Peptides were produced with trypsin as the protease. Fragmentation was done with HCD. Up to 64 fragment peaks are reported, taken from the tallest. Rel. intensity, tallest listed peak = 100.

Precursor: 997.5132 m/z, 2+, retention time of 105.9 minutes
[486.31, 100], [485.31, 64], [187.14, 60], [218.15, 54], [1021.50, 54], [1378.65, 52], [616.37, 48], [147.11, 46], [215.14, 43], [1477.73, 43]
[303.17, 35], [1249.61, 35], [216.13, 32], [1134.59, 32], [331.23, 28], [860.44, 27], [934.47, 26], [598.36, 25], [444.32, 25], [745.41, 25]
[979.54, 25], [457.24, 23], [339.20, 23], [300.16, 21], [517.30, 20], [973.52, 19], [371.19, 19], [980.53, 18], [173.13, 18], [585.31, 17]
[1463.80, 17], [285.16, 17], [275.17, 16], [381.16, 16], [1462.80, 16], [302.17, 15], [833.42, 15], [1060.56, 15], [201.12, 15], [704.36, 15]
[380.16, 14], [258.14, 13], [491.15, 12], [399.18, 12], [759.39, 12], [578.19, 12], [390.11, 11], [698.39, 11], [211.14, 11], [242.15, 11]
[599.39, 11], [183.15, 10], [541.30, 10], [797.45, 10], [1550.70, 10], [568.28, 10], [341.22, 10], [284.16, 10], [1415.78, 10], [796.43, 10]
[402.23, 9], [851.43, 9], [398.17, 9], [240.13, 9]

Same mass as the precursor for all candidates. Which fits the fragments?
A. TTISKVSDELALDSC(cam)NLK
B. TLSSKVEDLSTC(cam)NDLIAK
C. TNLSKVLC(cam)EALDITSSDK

It is B, TLSSKVEDLSTC(cam)NDLIAK.

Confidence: 0.99
Fragment ions:
- 147.11: y(1)
- 187.14: a(2)
- 201.12: y(2)-NH3
- 215.14: b(2)
- 216.13: int. SK
- 218.15: y(2)
- 284.16: b(3)-H2O
- 285.16: int. SSK-H2O
- 302.17: b(3)
- 303.17: int. SSK
- 331.23: y(3)
- 371.19: b(4)-H2O
- 390.11: int. C(cam)ND
- 402.23: int. SSKV
- 444.32: y(4)
- 491.15: int. TC(cam)ND
- 517.30: b(5)
- 598.36: b(6)-H2O
- 616.37: b(6)
- 745.41: b(7)
- 833.42: y(7)
- 860.44: b(8)
- 934.47: y(8)
- 973.52: b(9)
- 1021.50: y(9)
- 1060.56: b(10)
- 1134.59: y(10)
- 1249.61: y(11)
- 1378.65: y(12)
- 1477.73: y(13)
- 1550.70: b(14)